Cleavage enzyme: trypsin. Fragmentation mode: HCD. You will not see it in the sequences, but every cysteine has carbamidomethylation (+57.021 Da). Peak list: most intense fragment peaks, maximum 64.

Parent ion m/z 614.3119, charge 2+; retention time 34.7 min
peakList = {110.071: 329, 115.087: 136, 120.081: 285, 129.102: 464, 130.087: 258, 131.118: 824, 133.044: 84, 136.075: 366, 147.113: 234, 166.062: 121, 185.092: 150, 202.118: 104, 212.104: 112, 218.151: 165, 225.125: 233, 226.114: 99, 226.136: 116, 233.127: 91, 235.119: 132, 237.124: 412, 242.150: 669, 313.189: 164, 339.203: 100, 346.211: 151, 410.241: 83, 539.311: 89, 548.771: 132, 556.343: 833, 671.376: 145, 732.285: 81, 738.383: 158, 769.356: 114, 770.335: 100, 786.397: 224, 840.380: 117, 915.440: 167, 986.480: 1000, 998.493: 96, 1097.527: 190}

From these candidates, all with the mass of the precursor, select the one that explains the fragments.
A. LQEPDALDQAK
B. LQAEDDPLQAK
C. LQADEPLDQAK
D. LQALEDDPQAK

B
How many b and y ions does each candidate match? 5 for A, 10 for B, 8 for C and 7 for D.

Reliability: high, 99%
Fragment matches:
* 129.102 = y1-H2O
* 130.087 = y1-NH3
* 147.113 = y1
* 218.151 = y2
* 225.125 = b2-NH3
* 242.150 = b2
* 313.189 = b3
* 339.203 = internal PLQ
* 346.211 = y3
* 410.241 = internal PLQA
* 539.311 = y5-NH3
* 548.771 = y10-H2O^2
* 556.343 = y5
* 671.376 = y6
* 786.397 = y7
* 915.440 = y8
* 986.480 = y9
* 1097.527 = y10-NH3